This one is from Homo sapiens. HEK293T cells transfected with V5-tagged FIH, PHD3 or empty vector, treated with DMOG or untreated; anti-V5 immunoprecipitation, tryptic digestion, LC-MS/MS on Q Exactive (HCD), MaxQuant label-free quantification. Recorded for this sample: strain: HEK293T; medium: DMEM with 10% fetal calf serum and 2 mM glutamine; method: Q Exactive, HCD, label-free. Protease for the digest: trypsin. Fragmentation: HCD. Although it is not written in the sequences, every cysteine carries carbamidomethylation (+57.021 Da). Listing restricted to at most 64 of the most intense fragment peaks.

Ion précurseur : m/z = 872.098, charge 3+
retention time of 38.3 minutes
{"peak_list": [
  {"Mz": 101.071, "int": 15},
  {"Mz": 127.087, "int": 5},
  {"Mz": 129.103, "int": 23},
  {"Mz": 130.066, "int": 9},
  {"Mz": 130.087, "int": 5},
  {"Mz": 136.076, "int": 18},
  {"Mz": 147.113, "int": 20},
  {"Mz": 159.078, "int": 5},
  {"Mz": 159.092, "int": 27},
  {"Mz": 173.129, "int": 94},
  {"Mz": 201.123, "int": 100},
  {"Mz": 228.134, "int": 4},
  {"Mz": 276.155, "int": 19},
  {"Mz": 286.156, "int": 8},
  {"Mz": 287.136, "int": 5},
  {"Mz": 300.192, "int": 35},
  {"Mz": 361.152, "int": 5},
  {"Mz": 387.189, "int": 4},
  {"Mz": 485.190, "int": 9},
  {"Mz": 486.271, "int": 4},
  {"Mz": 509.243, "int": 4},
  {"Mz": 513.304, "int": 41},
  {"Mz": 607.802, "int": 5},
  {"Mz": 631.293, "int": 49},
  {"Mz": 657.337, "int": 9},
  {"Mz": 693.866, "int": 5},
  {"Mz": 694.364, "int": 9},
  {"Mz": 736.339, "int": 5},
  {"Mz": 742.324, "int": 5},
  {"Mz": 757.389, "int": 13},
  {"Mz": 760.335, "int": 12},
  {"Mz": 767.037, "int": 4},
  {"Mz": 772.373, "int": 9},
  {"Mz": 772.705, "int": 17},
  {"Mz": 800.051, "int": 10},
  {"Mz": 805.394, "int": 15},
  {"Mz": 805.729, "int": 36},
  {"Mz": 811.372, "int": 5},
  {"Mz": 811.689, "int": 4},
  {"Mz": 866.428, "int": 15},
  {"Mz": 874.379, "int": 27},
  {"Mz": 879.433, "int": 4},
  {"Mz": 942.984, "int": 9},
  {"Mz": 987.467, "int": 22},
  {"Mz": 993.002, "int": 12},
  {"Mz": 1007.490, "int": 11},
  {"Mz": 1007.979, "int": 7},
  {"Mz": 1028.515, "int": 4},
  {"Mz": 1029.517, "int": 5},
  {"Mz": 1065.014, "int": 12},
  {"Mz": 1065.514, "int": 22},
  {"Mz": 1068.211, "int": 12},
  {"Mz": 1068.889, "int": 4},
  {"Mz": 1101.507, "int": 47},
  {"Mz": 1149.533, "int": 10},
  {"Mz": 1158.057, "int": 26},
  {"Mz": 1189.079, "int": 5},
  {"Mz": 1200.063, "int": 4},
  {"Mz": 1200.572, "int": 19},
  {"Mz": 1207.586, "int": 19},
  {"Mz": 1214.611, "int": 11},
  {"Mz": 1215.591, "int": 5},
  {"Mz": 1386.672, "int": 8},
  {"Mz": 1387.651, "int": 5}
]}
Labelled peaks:
- b2+, 201.123
- a2+, 173.129
- y5+, 631.293
- y9+, 1101.507
- y19+++ M+1, 805.729
- b3+, 300.192
- y7+, 874.379
- imm. W, 159.092
- y18++, 1158.057
- y1-H2O+, 129.103
- y8+, 987.467
- y17++ M+1, 1065.514
- y1+, 147.113
- y2+, 276.155
- y10+, 1200.572
- y19++, 1207.586
- y18+++ M+1, 772.705
- prec-NH3+++, 866.428
- y19+++, 805.394
- imm. Q, 101.071
- b12++, 757.389
- y17++, 1065.014
- y6+, 760.335
- y16++, 1007.490
- y18-NH3++, 1149.533
- EPEE internal, 485.190
- y18+++, 772.373
- y2-NH3++, 130.066
- y15++, 942.984
- VW internal, 286.156
- y1-NH3+, 130.087
- y6-H2O+, 742.324
- NL internal, 228.134
- b4+, 486.271
- y3-H2O+, 387.189
ID: SIVWDEKKNQWVNLNEPEEEK
Reliability: confident, 99%
Calculated mass: 2613.2711 Da | Share of listed intensity explained: 78% | Backbone bonds with an ion: 13 of 20 | Organism: Homo sapiens | Neutral mass: 2613.272 Da